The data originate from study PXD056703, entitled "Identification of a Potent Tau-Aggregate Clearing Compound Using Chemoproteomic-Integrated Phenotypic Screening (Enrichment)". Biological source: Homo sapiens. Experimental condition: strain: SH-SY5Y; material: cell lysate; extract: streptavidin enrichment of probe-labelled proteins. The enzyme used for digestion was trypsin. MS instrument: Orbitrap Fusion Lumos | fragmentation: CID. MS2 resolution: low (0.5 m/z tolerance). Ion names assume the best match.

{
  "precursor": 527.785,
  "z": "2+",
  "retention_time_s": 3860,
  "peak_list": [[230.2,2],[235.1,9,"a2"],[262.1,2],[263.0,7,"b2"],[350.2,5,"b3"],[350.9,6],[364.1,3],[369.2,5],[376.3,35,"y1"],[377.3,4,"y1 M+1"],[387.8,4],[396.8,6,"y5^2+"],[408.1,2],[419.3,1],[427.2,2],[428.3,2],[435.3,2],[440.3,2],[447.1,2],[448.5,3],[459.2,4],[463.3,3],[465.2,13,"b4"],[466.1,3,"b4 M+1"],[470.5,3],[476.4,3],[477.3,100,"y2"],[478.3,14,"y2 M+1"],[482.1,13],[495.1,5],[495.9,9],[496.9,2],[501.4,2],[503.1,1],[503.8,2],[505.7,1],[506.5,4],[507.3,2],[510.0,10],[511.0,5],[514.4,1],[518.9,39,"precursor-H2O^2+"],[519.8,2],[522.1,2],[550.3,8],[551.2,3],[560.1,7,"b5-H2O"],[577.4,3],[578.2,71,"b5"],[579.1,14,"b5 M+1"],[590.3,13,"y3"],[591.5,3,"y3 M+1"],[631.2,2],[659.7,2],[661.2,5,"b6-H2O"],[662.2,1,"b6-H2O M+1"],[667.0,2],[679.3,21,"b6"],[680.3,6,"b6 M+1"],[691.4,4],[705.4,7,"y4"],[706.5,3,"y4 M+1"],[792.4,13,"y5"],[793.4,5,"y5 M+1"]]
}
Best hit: DFSDITK(tmt)
Conf.: confident
Alternatives: none close
Modifications: a TMT 6/10/11-plex tag on K7
Theoretical neutral mass: 1053.5545 Da
Share of listed intensity explained: 75%
From protein: Nucleolar RNA helicase 2 (DDX21, Q9NR30)
Organism: Homo sapiens
Precursor neutral mass: 1053.555 Da
Order not fixed by the main ion series: D1-F2